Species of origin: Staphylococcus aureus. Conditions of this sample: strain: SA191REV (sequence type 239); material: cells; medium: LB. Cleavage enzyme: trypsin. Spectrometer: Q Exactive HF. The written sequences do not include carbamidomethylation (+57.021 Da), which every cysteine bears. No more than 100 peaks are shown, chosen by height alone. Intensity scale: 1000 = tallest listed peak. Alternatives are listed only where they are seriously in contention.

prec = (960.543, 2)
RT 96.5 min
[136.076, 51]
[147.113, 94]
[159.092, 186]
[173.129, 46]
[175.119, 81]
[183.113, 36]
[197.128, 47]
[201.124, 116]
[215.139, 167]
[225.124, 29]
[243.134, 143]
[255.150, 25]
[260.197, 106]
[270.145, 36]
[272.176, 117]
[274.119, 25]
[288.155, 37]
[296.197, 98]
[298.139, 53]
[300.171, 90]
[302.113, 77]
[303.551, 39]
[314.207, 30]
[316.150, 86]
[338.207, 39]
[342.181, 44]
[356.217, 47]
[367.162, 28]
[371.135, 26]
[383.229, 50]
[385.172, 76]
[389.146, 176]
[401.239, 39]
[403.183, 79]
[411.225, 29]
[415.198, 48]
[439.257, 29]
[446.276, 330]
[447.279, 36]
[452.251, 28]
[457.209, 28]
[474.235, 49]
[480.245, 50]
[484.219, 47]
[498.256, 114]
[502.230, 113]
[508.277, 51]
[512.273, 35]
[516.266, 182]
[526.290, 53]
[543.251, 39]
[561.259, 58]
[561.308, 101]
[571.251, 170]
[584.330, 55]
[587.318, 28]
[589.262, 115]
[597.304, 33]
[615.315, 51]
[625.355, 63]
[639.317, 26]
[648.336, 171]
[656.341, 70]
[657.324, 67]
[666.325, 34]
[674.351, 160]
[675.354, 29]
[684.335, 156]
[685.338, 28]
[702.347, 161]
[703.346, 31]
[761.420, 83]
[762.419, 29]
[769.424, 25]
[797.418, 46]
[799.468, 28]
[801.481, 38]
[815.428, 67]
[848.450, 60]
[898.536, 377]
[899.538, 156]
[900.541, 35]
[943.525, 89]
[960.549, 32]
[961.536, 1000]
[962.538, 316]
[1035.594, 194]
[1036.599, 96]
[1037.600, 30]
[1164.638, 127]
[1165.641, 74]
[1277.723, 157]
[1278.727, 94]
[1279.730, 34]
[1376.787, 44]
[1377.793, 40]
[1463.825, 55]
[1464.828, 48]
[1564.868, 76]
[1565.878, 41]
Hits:
1. EIITSVLEHPSVLEVVR (moderate)
2. EIITSVLEHPSVIEVVR (very low)
Precursor neutral mass: 1919.071 Da
What each peak is, taking the likeliest candidate:
175.119 → y1
215.139 → a2
225.124 → b2-H2O
243.134 → b2
270.145 → internal TSV-H2O
288.155 → internal TSV
338.207 → b3-H2O
356.217 → b3
401.239 → internal ITSV
439.257 → b4-H2O
526.290 → b5-H2O
625.355 → b6-H2O
801.481 → y7
898.536 → y8
899.538 → y8 isotope
900.541 → y8 2nd isotope
960.549 → p++
1035.594 → y9
1036.599 → y9 isotope
1037.600 → y9 2nd isotope
1164.638 → y10
1165.641 → y10 isotope
1277.723 → y11
1278.727 → y11 isotope
1279.730 → y11 2nd isotope
1376.787 → y12
1377.793 → y12 isotope
1463.825 → y13
1464.828 → y13 isotope
1564.868 → y14
1565.878 → y14 isotope